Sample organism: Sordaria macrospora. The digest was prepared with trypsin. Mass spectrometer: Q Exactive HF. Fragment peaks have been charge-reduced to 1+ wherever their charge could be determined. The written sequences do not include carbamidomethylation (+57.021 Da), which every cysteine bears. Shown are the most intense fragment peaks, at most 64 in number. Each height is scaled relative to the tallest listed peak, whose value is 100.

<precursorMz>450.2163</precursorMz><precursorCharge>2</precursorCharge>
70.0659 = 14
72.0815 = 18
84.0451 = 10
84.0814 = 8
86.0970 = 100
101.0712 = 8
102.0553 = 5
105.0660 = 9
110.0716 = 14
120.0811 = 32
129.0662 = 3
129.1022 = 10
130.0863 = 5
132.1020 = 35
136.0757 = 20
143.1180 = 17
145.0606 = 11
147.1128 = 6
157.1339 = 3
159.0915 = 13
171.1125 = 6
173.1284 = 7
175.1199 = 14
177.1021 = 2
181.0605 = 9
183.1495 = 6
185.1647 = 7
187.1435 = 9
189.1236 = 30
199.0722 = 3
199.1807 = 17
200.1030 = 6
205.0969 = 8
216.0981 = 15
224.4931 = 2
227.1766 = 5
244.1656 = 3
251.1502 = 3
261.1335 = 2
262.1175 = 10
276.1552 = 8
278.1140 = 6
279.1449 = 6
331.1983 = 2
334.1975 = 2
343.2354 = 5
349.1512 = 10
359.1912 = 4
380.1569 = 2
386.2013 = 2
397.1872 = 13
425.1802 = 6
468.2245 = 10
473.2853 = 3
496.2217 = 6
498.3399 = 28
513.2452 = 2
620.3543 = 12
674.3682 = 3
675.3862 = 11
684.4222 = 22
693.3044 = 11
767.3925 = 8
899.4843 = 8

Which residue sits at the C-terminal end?
Leucine or isoleucine, L/I.

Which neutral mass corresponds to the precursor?
898.418 Da, from (m/z − 1.00728) × 2.

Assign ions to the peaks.
- 132.1020: y1 +L
- 189.1236: y2 +G
- 276.1552: y3 +S
- 205.0969: b2 +FG
- 262.1175: b3 +G
- 425.1802: b4 +Y
- 496.2217: b5 +A
- 171.1125: y2-H2O
- 386.2013: y4-H2O
- 693.3044: b7-H2O
- 177.1021: a2
- 397.1872: a4
- 468.2245: a5
- 278.1140: int GGY
- 349.1512: int GGYA
- 84.0451: Q-NH3 immonium
- 86.0970: L/I immonium
- 101.0712: Q immonium
- 120.0811: F immonium
- 136.0757: Y immonium

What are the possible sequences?
FGGYAQSGL (confidence 0.99)

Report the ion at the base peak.
That's L/I immonium at m/z 86.0970, in other words the immonium ion of leucine or isoleucine.

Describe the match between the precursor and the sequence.
Referenced to the computed m/z of 450.2165, the error is -0.5 ppm.